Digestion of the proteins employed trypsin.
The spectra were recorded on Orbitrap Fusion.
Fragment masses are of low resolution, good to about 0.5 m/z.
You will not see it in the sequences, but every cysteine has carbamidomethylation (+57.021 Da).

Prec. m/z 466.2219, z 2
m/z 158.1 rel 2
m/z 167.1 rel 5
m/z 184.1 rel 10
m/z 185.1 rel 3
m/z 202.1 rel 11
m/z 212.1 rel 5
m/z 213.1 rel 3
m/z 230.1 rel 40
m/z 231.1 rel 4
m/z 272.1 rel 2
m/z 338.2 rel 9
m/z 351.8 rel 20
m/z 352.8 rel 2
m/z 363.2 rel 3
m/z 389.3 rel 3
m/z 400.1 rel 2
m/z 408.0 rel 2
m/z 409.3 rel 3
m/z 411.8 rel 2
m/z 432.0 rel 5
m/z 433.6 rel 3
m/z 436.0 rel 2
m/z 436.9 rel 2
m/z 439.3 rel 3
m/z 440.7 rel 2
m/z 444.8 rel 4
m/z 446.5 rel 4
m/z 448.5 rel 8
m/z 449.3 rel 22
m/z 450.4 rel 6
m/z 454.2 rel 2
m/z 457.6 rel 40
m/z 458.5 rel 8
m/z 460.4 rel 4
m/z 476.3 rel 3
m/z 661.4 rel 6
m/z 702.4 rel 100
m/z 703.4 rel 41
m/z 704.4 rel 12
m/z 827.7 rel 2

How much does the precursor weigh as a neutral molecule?
930.429 Da; that is (m/z − 1.00728) times 2.

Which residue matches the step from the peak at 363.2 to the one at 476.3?
Peak-to-peak difference 113.1; matches leucine or isoleucine (L/I), residue mass 113.1.

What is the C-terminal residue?
K (lysine).

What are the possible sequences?
* NDPELSEK: firm

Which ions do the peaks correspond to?
202.1 = a2 | 212.1 = b2-H2O | 230.1 = b2 | 351.8 = y6 2+ | 363.2 = y3 | 409.3 = y7 2+ | 439.3 = b4-NH3 | 457.6 = precursor-H2O 2+ | 476.3 = y4 | 702.4 = y6 | 703.4 = y6 M+1

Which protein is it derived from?
S-ribosylhomocysteine lyase (B2M23_09800, A0AAC9QUF3), residues 65 to 72; it is shared, with other genes numbering 1.